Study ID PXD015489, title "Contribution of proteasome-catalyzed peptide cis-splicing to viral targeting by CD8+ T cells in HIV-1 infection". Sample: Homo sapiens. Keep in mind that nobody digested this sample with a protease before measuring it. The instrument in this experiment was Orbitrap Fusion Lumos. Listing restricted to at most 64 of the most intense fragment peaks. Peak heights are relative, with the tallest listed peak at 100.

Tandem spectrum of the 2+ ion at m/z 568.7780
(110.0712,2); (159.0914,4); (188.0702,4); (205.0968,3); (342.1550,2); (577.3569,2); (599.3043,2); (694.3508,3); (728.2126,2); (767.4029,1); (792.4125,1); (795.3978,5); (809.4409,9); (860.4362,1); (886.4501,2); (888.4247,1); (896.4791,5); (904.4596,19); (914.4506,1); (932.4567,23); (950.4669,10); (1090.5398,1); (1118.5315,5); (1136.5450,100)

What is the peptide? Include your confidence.
(pyro)-QESPLRTHW
Estimated probability: 99%

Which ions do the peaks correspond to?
{"y1 +W": 205.0968, "y2 +H": 342.1550, "y4 +RT": 599.3043, "y6 +PL": 809.4409, "y7 +S": 896.4791, "b6": 694.3508, "b7 +T": 795.3978, "b8 +H": 932.4567, "y6-NH3": 792.4125, "b8-H2O": 914.4506, "a7": 767.4029, "a8": 904.4596, "precursor": 1136.5450, "immonium H": 110.0712, "immonium W": 159.0914}

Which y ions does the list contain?
y1, y2, y4, y6 and y7.

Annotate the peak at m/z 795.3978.
That peak, m/z 795.3978, is b7: the first 7 residues (QESPLRT), charge 1+.

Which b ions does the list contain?
b6, b7 and b8.

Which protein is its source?
Zinc finger protein 776 (ZNF776, Q68DI1), residues 73 to 81.